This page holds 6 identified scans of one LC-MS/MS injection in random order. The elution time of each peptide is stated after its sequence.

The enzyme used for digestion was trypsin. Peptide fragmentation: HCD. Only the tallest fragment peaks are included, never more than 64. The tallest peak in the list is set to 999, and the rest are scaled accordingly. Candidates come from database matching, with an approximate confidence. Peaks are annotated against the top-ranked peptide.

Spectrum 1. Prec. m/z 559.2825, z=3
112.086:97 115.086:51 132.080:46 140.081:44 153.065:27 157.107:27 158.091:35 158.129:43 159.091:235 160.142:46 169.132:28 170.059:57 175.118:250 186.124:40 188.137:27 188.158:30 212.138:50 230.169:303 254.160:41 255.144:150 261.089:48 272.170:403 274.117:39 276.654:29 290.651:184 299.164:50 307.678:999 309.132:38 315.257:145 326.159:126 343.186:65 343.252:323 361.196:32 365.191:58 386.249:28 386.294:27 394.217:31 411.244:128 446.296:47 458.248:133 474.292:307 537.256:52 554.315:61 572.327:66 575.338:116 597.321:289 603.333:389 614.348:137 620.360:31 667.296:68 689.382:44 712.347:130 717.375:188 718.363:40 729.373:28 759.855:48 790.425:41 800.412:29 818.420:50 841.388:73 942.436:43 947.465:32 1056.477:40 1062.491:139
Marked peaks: y1 +R at 175.118, y2 +P at 272.170, y4 +WR at 614.348, y4^2 at 307.678, y5 +D at 729.373, y5^2 at 365.191, y8^2 +NTE at 537.256, y10^2 +ME at 667.296, b1 +(+229.16)-L at 343.252, b2 +M at 474.292, b3 +E at 603.333, b4 +N at 717.375, b5 +T at 818.420, b6 +E at 947.465, b7 +D at 1062.491, y1-H2O at 157.107, y1-NH3 at 158.091, y2-H2O at 254.160, y2-NH3 at 255.144, y3-NH3 at 411.244, y4-NH3 at 597.321, y4-NH3^2 at 299.164, y5-NH3 at 712.347, y6-NH3 at 841.388, y7-NH3 at 942.436, y8-NH3 at 1056.477, b5-H2O at 800.412, a1 at 315.257, a2 at 446.296, a3 at 575.338, a4 at 689.382, a5 at 790.425, int. ME at 261.089, int. WR at 343.186, immonium R-NH3 at 112.086, immonium W at 159.091, tag ion at 230.169
Best hit: (+229.16)-LMENTEDWRPR
Assignment confidence: 99%
Eluted at 16.3 min

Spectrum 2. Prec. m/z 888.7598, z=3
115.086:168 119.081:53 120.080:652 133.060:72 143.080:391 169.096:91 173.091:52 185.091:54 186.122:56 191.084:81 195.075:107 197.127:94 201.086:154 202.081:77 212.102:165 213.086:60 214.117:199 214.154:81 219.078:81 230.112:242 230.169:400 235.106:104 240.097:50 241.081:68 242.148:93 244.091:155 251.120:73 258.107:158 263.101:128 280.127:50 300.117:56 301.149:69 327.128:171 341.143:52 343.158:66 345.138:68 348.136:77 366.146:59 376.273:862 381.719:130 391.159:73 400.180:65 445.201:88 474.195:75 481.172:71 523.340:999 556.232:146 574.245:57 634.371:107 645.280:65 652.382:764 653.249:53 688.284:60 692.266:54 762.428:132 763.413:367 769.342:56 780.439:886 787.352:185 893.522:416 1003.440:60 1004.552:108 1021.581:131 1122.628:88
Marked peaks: y1 +K(+229.16) at 376.273, y2 +F at 523.340, y3 +E at 652.382, y4 +Q at 780.439, y5 +I at 893.522, y6 +Q at 1021.581, y7 +T at 1122.628, b2 +AA at 143.080, b3 +A at 214.117, b4 +E at 343.158, b5 +G at 400.180, b7 +SS at 574.245, b8 +N at 688.284, b9 +V at 787.352, y3-H2O at 634.371, y4-H2O at 762.428, y4-NH3 at 763.413, y4-H2O^2 at 381.719, y6-NH3 at 1004.552, b7-H2O at 556.232, b9-H2O at 769.342, b11-H2O at 1003.440, a2 at 115.086, a3 at 186.122, int. AE-CO at 173.091, int. SM-CO at 191.084, int. AE at 201.086, int. SN at 202.081, int. QT-H2O at 212.102, int. QI-CO at 214.154, int. SM at 219.078, int. QT at 230.112, int. FS at 235.106, int. QE-H2O at 240.097, int. QI at 242.148, int. DQ at 244.091, int. QE at 258.107, int. FD at 263.101, int. SNV at 301.149, int. DQT-H2O at 327.128, int. DQT at 345.138, int. FSM-H2O at 348.136, int. FSM at 366.146, int. FDQ at 391.159, int. SMFD at 481.172, immonium F at 120.080, tag ion at 230.169
Best hit: AAAEGSSNVFSMFDQTQIQEFK(+229.16)
Assignment confidence: 99%
Eluted at 26.9 min

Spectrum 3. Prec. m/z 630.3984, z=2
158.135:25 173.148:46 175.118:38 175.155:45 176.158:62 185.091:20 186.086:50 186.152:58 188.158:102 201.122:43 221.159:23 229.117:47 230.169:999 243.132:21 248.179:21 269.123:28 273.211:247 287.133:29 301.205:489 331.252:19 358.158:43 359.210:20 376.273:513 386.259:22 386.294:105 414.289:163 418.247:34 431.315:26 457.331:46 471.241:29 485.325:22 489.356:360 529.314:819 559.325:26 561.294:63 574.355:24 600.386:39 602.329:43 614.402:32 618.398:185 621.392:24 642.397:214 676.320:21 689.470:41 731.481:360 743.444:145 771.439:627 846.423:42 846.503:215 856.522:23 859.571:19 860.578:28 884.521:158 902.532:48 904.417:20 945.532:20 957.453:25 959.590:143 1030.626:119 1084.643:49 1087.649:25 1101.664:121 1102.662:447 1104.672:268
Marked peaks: y1 +K(+229.16) at 376.273, y2 +I at 489.356, y3 +E at 618.398, y4 +L at 731.481, y5 +D at 846.503, y6 +I at 959.590, b1 +(+229.16)-A at 301.205, b2 +I at 414.289, b3 +D at 529.314, b4 +L at 642.397, b5 +E at 771.439, b6 +I at 884.521, y3-H2O at 600.386, a1 at 273.211, a2 at 386.294, a4 at 614.402, a5 at 743.444, a6 at 856.522, precursor-H2O^2 at 621.392, int. ID-CO at 201.122, int. ID at 229.117, int. LE at 243.132, int. DLE at 358.158, int. IDLE at 471.241, tag ion at 230.169
Best hit: (+229.16)-AIDLEIK(+229.16)
Assignment confidence: 85%
Eluted at 20.0 min

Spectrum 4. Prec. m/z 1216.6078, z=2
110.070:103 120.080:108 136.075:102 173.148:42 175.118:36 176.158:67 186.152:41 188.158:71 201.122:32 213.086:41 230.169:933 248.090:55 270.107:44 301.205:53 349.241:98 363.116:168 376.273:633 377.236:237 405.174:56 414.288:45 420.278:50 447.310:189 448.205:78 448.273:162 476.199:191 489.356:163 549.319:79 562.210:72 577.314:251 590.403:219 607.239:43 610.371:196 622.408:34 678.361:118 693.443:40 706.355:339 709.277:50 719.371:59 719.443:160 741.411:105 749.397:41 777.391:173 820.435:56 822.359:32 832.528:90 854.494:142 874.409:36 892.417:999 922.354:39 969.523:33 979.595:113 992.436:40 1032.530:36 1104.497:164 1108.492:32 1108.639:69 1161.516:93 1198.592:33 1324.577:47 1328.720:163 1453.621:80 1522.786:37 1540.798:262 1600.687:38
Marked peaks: y1 +K(+229.16) at 376.273, y2 +L at 489.356, y3 +T at 590.403, y4 +E at 719.443, y5 +L at 832.528, y6 +F at 979.595, y7 +E at 1108.639, y9 +GY at 1328.720, y11 +PD at 1540.798, b1 +(+229.16)-F at 377.236, b2 +A at 448.273, b3 +E at 577.314, b4 +E at 706.355, b5 +A at 777.391, b6 +D at 892.417, b8 +PD at 1104.497, b9 +G at 1161.516, b10 +Y at 1324.577, b11 +E at 1453.621, b12 +F at 1600.687, y11-H2O at 1522.786, b6-H2O at 874.409, a1 at 349.241, a2 at 420.278, a3 at 549.319, a4 at 678.361, a5 at 749.397, int. DP at 213.086, int. PDG at 270.107, int. PDGYE at 562.210, int. PDGYEF at 709.277, immonium F at 120.080, immonium Y at 136.075, tag ion at 230.169
Best hit: (+229.16)-FAEEADPDGYEFLETLK(+229.16)
Assignment confidence: 99%
Eluted at 27.8 min

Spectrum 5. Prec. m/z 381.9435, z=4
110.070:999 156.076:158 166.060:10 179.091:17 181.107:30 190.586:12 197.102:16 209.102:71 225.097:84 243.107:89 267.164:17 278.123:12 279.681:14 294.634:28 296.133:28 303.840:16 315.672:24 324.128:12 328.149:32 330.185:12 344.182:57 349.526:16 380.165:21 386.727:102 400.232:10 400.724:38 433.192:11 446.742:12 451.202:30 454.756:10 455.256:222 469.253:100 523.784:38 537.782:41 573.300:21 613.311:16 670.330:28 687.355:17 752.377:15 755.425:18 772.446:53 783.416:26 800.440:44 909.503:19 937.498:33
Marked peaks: y1 +H at 156.076, y2 +S at 243.107, y3 +H at 380.165, y3^2 at 190.586, y4 +A at 451.202, y5^2 +H at 294.634, b3^2 +(+229.16)-ERD at 315.672, b4 +G at 687.355, b4^2 at 344.182, b5 +L at 800.440, b5^2 at 400.724, b6 +H at 937.498, b6^2 at 469.253, b7^2 +H at 537.782, b8^2 +A at 573.300, y2-H2O at 225.097, y4-H2O at 433.192, b3-NH3 at 613.311, b4-NH3 at 670.330, b5-NH3 at 783.416, a5 at 772.446, a6 at 909.503, int. HA-CO at 181.107, int. HA at 209.102, int. AHS-H2O at 278.123, int. AHS at 296.133, immonium H at 110.070
Best hit: (+229.16)-ERDGLHHAHSH
Assignment confidence: 99%
Eluted at 5.6 min

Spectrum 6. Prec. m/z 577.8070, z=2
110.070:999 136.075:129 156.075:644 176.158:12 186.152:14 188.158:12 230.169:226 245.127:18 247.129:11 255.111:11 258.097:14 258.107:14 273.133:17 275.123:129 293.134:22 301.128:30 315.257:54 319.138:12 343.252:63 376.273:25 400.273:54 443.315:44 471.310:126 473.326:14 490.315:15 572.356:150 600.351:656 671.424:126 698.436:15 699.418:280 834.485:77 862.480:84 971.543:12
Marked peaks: y1 +H at 156.075, y2 +H at 293.134, b1 +(+229.16)-I at 343.252, b2 +G at 400.273, b3 +A at 471.310, b4 +E at 600.351, b5 +V at 699.418, b6 +Y at 862.480, y2-H2O at 275.123, a1 at 315.257, a3 at 443.315, a4 at 572.356, a5 at 671.424, a6 at 834.485, int. GAE at 258.107, int. YH-CO at 273.133, int. YH at 301.128, immonium H at 110.070, immonium Y at 136.075, tag ion at 230.169
Best hit: (+229.16)-IGAEVYHH
Assignment confidence: 99%
Eluted at 11.0 min